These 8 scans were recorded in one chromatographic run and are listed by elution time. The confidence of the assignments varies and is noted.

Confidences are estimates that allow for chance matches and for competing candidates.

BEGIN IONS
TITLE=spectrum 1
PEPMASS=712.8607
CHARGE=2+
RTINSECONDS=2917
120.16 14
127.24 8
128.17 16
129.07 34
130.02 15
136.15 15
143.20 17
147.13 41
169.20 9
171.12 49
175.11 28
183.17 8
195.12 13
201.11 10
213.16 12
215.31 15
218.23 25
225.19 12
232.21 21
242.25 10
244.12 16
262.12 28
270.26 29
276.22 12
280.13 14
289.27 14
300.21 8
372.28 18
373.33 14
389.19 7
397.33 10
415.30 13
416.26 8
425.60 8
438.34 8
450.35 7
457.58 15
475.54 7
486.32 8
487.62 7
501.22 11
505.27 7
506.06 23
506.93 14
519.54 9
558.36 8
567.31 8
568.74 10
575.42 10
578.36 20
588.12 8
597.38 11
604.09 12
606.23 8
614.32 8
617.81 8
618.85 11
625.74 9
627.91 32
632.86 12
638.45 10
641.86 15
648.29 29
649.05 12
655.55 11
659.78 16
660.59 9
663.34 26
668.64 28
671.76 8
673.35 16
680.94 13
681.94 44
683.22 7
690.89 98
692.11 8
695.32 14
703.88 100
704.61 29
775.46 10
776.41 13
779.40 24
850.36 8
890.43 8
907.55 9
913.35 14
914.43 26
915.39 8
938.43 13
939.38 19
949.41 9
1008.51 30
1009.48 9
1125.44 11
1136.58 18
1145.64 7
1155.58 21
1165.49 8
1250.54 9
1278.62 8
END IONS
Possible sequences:
  VAVFTQGPNAEAAK, carrying a sodium ion in place of a proton (+21.982 Da) at an undetermined site (highly likely)
Precursor neutral mass: 1423.707 Da
Identified fragments: 703.88 is prec-H2O(2+) | 171.12 is b2 | 147.13 is y1 | 129.07 is y1-H2O | 627.91 is y12(2+) | 1008.51 is y10 | 270.26 is b3 | 663.34 is y13(2+) | 914.43 is b9 | 218.23 is y2 | 779.40 is y8 | 1155.58 is y11 | 578.36 is y11(2+) | 1136.58 is b11 | 143.20 is a2 | 120.16 is imm(F) | 289.27 is y3 | 201.11 is y2-NH3 | 242.25 is a3 | 1009.48 is y10 iso1 | 907.55 is y9 | 1278.62 is b13 | 915.39 is b9 iso1 | 890.43 is y9-NH3 | 389.19 is a4

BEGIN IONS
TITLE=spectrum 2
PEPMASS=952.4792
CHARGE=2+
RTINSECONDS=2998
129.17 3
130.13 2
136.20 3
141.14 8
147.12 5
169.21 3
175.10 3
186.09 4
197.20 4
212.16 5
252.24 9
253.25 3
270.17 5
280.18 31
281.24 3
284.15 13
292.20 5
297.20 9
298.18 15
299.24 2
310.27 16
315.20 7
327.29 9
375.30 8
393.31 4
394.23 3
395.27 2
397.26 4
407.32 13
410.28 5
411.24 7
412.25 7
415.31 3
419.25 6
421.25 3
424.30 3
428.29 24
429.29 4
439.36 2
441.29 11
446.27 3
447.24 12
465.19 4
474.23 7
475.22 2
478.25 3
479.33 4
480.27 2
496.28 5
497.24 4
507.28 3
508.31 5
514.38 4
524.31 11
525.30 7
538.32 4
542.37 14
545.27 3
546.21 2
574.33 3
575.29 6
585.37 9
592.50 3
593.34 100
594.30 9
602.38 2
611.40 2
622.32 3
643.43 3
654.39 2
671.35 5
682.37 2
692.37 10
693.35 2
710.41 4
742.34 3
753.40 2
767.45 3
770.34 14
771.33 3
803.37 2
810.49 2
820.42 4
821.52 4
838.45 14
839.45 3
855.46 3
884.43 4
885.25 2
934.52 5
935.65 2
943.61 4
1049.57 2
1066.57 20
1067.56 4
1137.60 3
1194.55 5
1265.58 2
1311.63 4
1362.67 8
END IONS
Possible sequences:
  (cam)-EKINPAGAPNYVPGEYK (less likely)
  EK(cam)INPAGAPNYVPGEYK (less likely)
These differ only in where the modification sits.
Precursor neutral mass: 1902.944 Da
Identified fragments (first sequence): 593.34 is y5 | 428.29 is b3 | 1066.57 is y9 | 310.27 is y2 | 298.18 is b2-NH3 | 542.37 is b4 | 838.45 is b8 | 524.31 is b4-H2O | 692.37 is y6 or b6-H2O | 297.20 is b2-H2O | 594.30 is y5 iso1 | 1362.67 is y13 | 315.20 is b2 | 411.24 is b3-NH3 | 575.29 is y5-H2O | 410.28 is b3-H2O | 496.28 is y4 | 292.20 is y2-H2O | 147.12 is y1 | 820.42 is b8-H2O | 710.41 is b6 | 429.29 is b3 iso1 | 479.33 is y4-NH3 | 514.38 is a4 | 1067.56 is y9 iso1 | 1311.63 is b12 | 421.25 is y3-H2O | 129.17 is y1-H2O | 136.20 is imm(Y) | 855.46 is y7 | 767.45 is b7 | 839.45 is b8 iso1 | 1137.60 is y10 | 622.32 is b5-NH3 | 478.25 is y4-H2O | 1265.58 is y12 | 439.36 is y3 | 810.49 is a8 | 611.40 is a5 | 682.37 is a6

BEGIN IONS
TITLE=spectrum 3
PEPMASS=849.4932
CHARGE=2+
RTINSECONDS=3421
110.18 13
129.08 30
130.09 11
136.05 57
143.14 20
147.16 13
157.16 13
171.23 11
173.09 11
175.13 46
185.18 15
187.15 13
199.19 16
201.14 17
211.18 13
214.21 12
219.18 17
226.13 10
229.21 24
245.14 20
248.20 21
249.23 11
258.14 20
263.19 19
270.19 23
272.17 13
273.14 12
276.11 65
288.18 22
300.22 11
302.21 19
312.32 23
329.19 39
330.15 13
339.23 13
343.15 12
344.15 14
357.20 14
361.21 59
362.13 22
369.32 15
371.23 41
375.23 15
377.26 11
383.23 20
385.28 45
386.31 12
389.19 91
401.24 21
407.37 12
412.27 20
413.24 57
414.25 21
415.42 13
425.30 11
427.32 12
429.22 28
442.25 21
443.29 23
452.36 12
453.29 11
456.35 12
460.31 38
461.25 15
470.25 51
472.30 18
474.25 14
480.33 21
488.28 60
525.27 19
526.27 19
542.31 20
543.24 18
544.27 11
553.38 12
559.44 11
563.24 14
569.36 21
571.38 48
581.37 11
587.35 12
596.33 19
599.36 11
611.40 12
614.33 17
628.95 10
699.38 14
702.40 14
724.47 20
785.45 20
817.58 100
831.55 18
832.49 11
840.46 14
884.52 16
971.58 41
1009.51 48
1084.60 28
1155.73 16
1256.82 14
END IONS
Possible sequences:
  AAADLTAISGQKPLITK (almost certain)
Mass error: -0.3 ppm
Share of listed intensity explained: 24%
Bonds covered: 14 of 16
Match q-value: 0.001
Precursor neutral mass: 1696.972 Da
Identified fragments: 361.21 is y3 | 571.38 is y5 | 971.58 is y9 | 329.19 is b4 | 129.08 is y1-H2O | 1084.60 is y10 | 442.25 is b5 | 248.20 is y2 | 143.14 is b2 | 596.33 is b7-H2O | 525.27 is b6-H2O | 543.24 is b6 | 614.33 is b7 | 884.52 is y8 | 1155.73 is y11 | 1256.82 is y12 | 840.46 is prec-H2O(2+) | 699.38 is y6 | 474.25 is y4 | 147.16 is y1 | 553.38 is y5-H2O | 214.21 is b3 | 456.35 is y4-H2O | 628.95 is y12(2+)

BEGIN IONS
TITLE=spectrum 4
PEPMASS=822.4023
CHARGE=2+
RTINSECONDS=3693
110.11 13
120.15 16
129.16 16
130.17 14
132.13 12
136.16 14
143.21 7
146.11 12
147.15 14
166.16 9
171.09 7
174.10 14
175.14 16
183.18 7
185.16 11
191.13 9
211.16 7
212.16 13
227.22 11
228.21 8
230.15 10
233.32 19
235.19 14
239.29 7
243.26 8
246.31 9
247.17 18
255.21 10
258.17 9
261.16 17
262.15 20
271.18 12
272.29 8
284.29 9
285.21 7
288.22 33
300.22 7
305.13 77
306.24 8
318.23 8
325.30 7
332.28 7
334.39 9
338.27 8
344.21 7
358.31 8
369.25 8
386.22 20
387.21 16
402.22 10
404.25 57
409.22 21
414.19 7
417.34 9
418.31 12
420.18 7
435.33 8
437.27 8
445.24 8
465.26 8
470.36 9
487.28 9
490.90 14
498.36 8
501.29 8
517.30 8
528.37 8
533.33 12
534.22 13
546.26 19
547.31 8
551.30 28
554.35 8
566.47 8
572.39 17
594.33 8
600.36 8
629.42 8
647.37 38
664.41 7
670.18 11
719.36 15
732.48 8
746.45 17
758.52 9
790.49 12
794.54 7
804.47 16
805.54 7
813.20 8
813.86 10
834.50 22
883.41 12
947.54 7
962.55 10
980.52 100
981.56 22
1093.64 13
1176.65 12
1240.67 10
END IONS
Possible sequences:
  NW(kyn)VM(ox)IPHVTHFDK (highly likely)
Mass error: -1.6 ppm
Share of listed intensity explained: 45%
Bonds covered: 11 of 12
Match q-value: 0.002
Precursor neutral mass: 1642.790 Da
Identified fragments: 980.52 is y8 | 305.13 is b2 | 404.25 is b3 | 647.37 is y5 | 288.22 is b2-NH3 | 551.30 is b4 | 981.56 is y8 iso1 | 409.22 is y3 | 386.22 is b3-H2O | 262.15 is y2 | 546.26 is y4 | 746.45 is y6 | 129.16 is y1-H2O | 120.15 is imm(F) | 147.15 is y1 | 110.11 is imm(H) | 534.22 is b4-NH3 | 1093.64 is y9 | 533.33 is b4-H2O | 883.41 is y7 | 1240.67 is y10 | 962.55 is y8-H2O | 547.31 is y4 iso1 | 528.37 is y4-H2O | 664.41 is b5

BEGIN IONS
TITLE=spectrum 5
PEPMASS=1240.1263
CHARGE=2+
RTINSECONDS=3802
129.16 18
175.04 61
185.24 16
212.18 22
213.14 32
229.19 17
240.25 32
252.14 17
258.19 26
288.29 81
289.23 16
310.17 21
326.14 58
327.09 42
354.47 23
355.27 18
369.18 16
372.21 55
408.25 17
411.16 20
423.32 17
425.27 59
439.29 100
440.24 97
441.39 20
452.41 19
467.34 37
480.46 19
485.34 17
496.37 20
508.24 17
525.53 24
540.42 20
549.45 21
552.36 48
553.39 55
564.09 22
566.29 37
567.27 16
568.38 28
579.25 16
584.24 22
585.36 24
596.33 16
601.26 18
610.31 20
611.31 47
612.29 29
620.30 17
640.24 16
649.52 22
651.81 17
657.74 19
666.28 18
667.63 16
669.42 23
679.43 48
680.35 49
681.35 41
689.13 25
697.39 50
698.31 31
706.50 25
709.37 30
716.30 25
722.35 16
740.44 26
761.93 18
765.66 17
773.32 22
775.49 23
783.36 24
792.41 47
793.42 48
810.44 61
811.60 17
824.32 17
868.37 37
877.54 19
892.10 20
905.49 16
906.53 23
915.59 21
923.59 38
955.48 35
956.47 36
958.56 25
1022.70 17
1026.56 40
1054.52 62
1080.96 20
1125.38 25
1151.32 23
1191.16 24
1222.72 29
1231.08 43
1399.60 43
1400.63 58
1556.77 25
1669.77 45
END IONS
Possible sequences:
  EKNPDLIIGVGGC(cam)VASQEGEHIR selected as M+1 (almost certain)
Share of listed intensity explained: 36%
Bonds covered: 15 of 22
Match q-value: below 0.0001
Precursor neutral mass: 2478.238 Da (M+1 peak)
Identified fragments: 288.29 is y2 | 1054.52 is y20(2+) | 810.44 is b7 | 175.04 is y1 | 425.27 is y3 | 372.21 is b3 | 697.39 is b6 | 680.35 is b6-NH3 | 679.43 is b6-H2O | 793.42 is b7-NH3 | 792.41 is b7-H2O | 611.31 is y5 | 1399.60 is y13 | 1026.56 is y9 | 923.59 is b8 | 566.29 is b5-H2O | 868.37 is y7 | 955.48 is y8 | 258.19 is b2 | 740.44 is y6 | 906.53 is b8-NH3 | 669.42 is a6 | 584.24 is b5 | 811.60 is b7 iso1 | 408.25 is y3-NH3 | 905.49 is b8-H2O | 722.35 is y6-H2O

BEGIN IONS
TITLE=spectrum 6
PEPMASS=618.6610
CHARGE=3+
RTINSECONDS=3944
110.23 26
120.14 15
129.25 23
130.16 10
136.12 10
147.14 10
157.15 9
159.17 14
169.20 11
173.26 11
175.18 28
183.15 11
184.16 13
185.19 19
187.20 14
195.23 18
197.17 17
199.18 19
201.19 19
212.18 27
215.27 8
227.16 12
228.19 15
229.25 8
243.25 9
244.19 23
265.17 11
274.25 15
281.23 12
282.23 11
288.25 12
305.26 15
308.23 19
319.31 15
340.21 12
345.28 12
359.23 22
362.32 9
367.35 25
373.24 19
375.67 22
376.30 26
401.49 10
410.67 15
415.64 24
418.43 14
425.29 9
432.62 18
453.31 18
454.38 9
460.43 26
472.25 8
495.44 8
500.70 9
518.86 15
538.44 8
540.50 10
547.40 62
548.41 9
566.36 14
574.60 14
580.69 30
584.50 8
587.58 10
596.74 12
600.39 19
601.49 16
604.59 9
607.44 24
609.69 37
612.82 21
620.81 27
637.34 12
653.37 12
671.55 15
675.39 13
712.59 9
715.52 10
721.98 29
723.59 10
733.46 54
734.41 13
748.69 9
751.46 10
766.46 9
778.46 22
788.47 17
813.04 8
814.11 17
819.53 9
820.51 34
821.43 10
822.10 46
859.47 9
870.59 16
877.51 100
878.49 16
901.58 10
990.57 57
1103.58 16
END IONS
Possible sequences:
  NPSITTHLLGSN(deam)ASSVVR (almost certain)
Mass error: -1.7 ppm
Share of listed intensity explained: 44%
Bonds covered: 16 of 17
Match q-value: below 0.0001
Precursor neutral mass: 1852.961 Da
Identified fragments: 877.51 is y9 | 547.40 is y5 | 990.57 is y10 | 733.46 is y7 | 822.10 is y16(2+) | 820.51 is y8 | 580.69 is y17(3+) | 721.98 is y14(2+) | 175.18 is y1 | 212.18 is b2 | 620.81 is y12(2+) | 376.30 is b7(2+) | 460.43 is y4 | 110.23 is imm(H) | 778.46 is y15(2+) | 600.39 is y6-H2O | 373.24 is y3 | 1103.58 is y11 | 870.59 is y17(2+) | 878.49 is y9 iso1 | 274.25 is y2 | 671.55 is y13(2+) | 184.16 is a2 | 281.23 is b3-H2O | 751.46 is b7 | 821.43 is y8 iso1 | 157.15 is y1-H2O | 548.41 is y5 iso1

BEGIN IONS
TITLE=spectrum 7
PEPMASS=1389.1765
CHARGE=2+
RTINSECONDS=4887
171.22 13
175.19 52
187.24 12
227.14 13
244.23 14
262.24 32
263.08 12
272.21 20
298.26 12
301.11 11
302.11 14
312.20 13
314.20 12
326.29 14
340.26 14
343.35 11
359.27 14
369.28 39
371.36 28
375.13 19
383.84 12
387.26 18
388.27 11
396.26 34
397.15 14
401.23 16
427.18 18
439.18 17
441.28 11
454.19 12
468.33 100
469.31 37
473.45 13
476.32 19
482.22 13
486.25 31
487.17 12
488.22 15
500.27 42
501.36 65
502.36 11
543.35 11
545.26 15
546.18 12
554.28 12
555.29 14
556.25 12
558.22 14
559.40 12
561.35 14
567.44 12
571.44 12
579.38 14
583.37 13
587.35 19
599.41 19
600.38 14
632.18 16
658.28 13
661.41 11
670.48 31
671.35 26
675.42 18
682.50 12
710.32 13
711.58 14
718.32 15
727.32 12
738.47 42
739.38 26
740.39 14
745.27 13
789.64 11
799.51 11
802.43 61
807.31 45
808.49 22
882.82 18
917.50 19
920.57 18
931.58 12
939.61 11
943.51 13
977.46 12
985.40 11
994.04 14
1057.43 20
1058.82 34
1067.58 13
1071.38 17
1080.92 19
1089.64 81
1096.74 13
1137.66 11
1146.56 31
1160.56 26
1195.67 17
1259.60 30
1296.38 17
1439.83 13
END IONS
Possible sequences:
  GDVVDLPAGSTPLDFAYHIHSDVGHR selected as M+2 (almost certain)
Share of listed intensity explained: 26%
Bonds covered: 12 of 25
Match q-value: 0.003
Precursor neutral mass: 2776.338 Da (M+2 peak)
Identified fragments: 468.33 is y4 | 175.19 is y1 | 807.31 is y7 | 369.28 is y3 | 469.31 is y4 iso1 | 670.48 is y6 | 486.25 is b5 | 371.36 is b4 | 808.49 is y7 iso1 | 272.21 is b3 | 599.41 is b6 | 920.57 is y8 | 244.23 is a3 | 583.37 is y5 | 312.20 is y2 | 487.17 is b5 iso1 | 571.44 is a6 | 343.35 is a4

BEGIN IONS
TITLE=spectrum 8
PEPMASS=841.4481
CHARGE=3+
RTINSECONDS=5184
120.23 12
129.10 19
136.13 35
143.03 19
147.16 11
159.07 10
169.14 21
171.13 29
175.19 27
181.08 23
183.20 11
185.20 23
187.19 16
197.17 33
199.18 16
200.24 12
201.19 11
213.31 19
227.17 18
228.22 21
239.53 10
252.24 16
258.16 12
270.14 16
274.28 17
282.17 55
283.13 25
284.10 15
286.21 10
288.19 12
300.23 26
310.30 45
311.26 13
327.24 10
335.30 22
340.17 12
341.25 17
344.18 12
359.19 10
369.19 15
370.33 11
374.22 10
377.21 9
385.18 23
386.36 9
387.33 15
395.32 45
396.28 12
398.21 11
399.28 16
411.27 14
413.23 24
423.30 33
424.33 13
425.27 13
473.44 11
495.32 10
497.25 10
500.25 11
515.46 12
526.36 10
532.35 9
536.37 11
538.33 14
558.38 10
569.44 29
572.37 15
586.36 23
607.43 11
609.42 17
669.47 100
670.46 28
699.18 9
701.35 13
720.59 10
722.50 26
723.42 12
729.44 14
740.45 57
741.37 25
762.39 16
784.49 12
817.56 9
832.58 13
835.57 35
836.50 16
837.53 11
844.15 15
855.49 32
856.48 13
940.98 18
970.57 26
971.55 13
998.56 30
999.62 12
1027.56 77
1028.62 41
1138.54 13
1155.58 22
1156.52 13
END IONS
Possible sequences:
  DPSLPVIIYPTAVQGDDAPGQIVR selected as M+1 (almost certain)
Share of listed intensity explained: 48%
Bonds covered: 17 of 23
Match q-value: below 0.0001
Precursor neutral mass: 2521.322 Da (M+1 peak)
Identified fragments: 669.47 is y6 | 1027.56 is y10 | 740.45 is y7 | 282.17 is b3-H2O | 395.32 is b4-H2O | 1028.62 is y10 iso1 | 136.13 is imm(Y) | 835.57 is b8 | 855.49 is y8 | 998.56 is b9 | 670.46 is y6 iso1 | 175.19 is y1 | 722.50 is b7 | 970.57 is y9 | 300.23 is b3 | 741.37 is y7 iso1 | 413.23 is b4 | 185.20 is a2 | 1155.58 is y11 | 274.28 is y2 | 609.42 is b6 | 836.50 is b8 iso1 | 762.39 is y15(2+) | 387.33 is y3 | 572.37 is y5 | 844.15 is y16(2+) | 1156.52 is y11 iso1 | 856.48 is y8 iso1 | 971.55 is y9 iso1 | 999.62 is b9 iso1 | 396.28 is b4-H2O iso1 | 515.46 is y4 | 723.42 is b7 iso1 | 817.56 is b8-H2O

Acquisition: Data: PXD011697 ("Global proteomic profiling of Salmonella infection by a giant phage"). The study asks whether mass spectrometry can characterise the proteome of the giant Salmonella phage SPN3US during liquid infection of Salmonella Typhimurium. Cultures were infected with phage or mock-infected with buffer and sampled at several time points after infection. Whole-cell proteins were separated by SDS-PAGE and each lane was cut into slices for LC-MS/MS. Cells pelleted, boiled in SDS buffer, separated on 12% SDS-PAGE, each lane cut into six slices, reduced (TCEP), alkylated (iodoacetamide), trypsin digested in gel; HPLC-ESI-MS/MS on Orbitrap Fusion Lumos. Sample details: organism: Salmonella enterica serovar Typhimurium; material: cells; medium: M9CA medium with glucose. Protein digestion was performed with trypsin. Source instrument: Orbitrap Fusion Lumos. Fragments were measured at unit resolution, so match them within 0.5 m/z.